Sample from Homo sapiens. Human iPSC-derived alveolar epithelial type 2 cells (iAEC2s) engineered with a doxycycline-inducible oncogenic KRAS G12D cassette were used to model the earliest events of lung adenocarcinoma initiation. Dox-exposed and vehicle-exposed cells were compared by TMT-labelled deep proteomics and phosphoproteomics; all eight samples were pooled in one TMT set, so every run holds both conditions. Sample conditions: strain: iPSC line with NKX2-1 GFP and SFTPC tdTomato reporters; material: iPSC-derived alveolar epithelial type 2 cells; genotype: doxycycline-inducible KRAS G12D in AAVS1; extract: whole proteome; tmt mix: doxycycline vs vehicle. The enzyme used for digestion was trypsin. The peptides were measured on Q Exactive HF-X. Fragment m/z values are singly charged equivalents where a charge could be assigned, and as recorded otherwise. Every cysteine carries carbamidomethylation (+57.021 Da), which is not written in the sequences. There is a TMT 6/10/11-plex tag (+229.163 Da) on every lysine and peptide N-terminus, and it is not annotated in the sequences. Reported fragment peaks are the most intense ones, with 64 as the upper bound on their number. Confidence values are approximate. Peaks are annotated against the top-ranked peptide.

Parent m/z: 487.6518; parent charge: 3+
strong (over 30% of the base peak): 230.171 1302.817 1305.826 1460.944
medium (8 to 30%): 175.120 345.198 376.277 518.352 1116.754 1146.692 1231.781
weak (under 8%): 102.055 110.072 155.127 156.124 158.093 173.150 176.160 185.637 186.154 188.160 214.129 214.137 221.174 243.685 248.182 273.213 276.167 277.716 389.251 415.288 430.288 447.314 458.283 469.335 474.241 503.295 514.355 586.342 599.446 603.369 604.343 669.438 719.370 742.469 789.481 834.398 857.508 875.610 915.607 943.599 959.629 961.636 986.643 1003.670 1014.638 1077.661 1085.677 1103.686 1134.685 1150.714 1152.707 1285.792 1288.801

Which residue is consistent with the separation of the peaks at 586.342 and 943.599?
For a gap of 357.257, the match is lysine (K) with a TMT 6/10/11-plex tag, with residue mass 357.258.

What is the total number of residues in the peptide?
Number of residues: 7.

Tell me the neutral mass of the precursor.
It is 1459.934 Da, since (m/z − 1.00728) × 3 gives that value.

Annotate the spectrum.
376.28 is y1 +K, 447.31 is y2 +A, 518.35 is y3 +A, 875.61 is y4 +K, 1003.67 is y5 +Q, 1116.75 is y6 +I, 345.20 is b1 +D, 458.28 is b2 +I, 586.34 is b3 +Q, 943.60 is b4 +K, 1014.64 is b5 +A, 1085.68 is b6 +A, 986.64 is y5-NH3, 430.29 is a2, 915.61 is a4, 1460.94 is parent, 230.17 is intact tag

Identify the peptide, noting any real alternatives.
DIQKAAK, 0.99

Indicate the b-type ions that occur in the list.
b1, b2, b3, b4, b5 and b6.